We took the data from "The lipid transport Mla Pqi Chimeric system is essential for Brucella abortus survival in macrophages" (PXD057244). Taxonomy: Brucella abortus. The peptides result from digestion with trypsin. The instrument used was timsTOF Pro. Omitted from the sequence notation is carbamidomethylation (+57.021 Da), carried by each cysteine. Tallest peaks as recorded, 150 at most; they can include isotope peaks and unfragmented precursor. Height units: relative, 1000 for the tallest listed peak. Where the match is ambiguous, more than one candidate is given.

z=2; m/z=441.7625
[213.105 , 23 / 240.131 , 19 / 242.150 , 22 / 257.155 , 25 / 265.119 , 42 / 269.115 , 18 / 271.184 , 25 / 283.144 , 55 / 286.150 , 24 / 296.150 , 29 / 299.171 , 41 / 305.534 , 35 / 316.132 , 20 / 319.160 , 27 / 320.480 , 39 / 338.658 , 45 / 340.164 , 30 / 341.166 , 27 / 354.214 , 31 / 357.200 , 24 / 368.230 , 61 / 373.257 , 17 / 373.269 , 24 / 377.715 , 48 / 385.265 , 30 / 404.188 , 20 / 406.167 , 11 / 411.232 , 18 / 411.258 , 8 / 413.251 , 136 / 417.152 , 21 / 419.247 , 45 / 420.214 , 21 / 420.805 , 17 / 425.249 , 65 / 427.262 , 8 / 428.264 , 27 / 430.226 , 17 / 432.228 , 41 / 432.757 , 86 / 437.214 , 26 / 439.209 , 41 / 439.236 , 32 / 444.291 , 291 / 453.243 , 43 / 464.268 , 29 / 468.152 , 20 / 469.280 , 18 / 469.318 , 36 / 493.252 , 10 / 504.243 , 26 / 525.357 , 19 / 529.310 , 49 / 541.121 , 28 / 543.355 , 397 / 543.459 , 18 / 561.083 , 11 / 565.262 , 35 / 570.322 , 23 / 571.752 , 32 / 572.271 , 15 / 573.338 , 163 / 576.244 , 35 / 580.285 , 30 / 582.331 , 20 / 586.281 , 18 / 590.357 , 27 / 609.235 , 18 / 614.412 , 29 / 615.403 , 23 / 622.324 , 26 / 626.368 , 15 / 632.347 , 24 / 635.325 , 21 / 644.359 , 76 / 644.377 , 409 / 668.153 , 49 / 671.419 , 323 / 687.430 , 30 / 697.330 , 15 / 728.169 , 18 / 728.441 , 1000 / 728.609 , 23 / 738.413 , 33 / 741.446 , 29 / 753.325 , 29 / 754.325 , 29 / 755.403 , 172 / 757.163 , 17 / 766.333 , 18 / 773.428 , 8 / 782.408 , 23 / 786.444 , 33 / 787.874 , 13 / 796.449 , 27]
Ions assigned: y_3 +VVR at 373.26, y_4 +A at 444.29, y_5 +V at 543.36, y_7 +GA at 671.42, y_8 +G at 728.44, y_9 2+ +P at 413.25, b_5 at 340.16, b_6 +V at 439.24, y_4-NH3 at 427.26, a_6 at 411.23, p-H2O 2+ at 432.76, internal AVA at 242.15, internal GAVA at 299.17, internal PGGAVA at 453.24
Putative peptide: GPGGAVAVVR
Confidence: 0.99
Modified residues: none; Formula: C38H67N13O11; Calculated monoisotopic mass: 881.5083 Da; Error: +2.4 ppm; Matched intensity: 46%; Backbone bonds with an ion: 6 of 9; From protein: D-aminopeptidase (dap, Q579G4); Protein positions: 22-31; Organism: Brucella abortus; Observed mass: 881.510 Da; Order not shown by the fragments: G4-A5, V8-R10